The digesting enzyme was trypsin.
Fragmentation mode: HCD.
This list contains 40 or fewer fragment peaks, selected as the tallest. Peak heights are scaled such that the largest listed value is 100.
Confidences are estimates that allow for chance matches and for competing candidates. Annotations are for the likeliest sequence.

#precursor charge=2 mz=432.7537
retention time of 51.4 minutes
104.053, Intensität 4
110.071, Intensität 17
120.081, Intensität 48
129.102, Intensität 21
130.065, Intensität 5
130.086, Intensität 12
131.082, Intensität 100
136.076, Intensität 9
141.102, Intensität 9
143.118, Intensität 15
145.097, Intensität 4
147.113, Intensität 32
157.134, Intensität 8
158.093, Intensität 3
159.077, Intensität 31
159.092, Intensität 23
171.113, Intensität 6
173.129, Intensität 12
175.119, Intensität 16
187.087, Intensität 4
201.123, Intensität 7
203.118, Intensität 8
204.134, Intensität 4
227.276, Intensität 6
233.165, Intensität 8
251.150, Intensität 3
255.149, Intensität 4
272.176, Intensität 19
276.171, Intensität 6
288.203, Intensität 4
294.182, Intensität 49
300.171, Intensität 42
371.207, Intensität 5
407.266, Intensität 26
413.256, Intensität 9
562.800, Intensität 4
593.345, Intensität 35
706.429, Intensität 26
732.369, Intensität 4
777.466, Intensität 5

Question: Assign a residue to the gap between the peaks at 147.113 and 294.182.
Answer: Difference 147.069, in line with phenylalanine (F) (residue mass 147.068).

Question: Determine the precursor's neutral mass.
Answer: Result 863.493 Da; calc: (m/z − 1.00728) × 2.

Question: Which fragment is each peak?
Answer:
147.113,y1
294.182,y2
407.266,y3
593.345,y4
706.429,y5
777.466,y6
159.077,b2
129.102,y1-18
130.086,y1-17
276.171,y2-18
131.082,a2
272.176,int LW-28
300.171,int LW
371.207,int ALW
413.256,int LWL
120.081,immonium F
159.092,immonium W

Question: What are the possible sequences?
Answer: SALWLFK
Assignment confidence: 99%

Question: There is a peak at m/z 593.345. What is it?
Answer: The peak at m/z 593.345 belongs to y4, i.e. the last 4 residues (WLFK), charge 1+.

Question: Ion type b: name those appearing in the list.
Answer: b2.